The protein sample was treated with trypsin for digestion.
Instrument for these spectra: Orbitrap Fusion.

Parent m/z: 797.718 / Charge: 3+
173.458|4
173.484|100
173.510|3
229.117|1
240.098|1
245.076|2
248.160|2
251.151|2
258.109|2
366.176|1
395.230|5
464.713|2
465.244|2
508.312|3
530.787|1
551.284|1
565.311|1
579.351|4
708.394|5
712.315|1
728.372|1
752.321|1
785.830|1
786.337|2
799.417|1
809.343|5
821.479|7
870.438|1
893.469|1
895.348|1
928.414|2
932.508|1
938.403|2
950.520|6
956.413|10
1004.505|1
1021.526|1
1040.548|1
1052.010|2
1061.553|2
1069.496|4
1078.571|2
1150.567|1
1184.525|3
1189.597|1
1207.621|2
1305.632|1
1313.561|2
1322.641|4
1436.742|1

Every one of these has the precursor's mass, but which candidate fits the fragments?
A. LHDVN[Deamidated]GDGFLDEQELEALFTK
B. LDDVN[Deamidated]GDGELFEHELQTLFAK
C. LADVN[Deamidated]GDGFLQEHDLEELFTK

A, namely LHDVN[Deamidated]GDGFLDEQELEALFTK. Matched b and y fragment ions: 20 for A, 3 for B and 3 for C.

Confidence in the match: fairly confident, 95%
Fragment ions:
248.160 → y2
395.230 → y3
508.312 → y4
579.351 → y5
708.394 → y6
821.479 → y7
950.520 → y8
1078.571 → y9
1207.621 → y10
1322.641 → y11
251.151 → b2
366.176 → b3
465.244 → b4
752.321 → b7
809.343 → b8
956.413 → b9
1069.496 → b10
1184.525 → b11
1313.561 → b12
785.830 → b14²⁺
932.508 → y8-H2O
1061.553 → y9-NH3
530.787 → y9-H2O²⁺
1189.597 → y10-H2O
1305.632 → y11-NH3
938.403 → b9-H2O
712.315 → b13-H2O²⁺
928.414 → a9
786.337 → b14²⁺ 13C